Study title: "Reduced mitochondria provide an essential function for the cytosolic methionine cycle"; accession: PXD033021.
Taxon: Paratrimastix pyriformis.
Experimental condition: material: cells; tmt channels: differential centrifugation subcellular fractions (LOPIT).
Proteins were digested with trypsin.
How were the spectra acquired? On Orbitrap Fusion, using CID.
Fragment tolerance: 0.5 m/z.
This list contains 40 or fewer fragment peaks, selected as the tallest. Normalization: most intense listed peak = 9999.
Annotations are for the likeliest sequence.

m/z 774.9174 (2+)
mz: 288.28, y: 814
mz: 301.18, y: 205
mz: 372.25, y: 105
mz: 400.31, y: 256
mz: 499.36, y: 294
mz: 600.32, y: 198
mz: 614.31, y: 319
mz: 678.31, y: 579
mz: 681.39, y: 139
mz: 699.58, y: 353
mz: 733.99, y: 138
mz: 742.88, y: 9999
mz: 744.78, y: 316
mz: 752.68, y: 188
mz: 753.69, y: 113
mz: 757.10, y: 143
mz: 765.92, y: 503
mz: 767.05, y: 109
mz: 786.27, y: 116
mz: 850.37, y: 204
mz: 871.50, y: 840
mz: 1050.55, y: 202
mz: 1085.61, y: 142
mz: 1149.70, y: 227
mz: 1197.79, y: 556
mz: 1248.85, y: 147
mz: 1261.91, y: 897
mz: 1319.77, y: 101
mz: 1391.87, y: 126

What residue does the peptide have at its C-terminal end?
It is arginine (R).

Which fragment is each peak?
1261.91: b10, 871.50: b7, 288.28: y2, 678.31: y5, 765.92: parent-H2O++, 699.58: b5, 499.36: b3, 400.31: b2, 1149.70: y10, 301.18: b1, 850.37: y7, 1050.55: y9

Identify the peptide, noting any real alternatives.
(tmt)-AVVTVGDM(ox)QDIR
Match probability: 99%

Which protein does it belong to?
DOMON domain-containing protein (PAPYR_83, A0ABQ8UWN4), residues 89 to 100.

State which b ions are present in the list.
b1, b2, b3, b5, b7 and b10.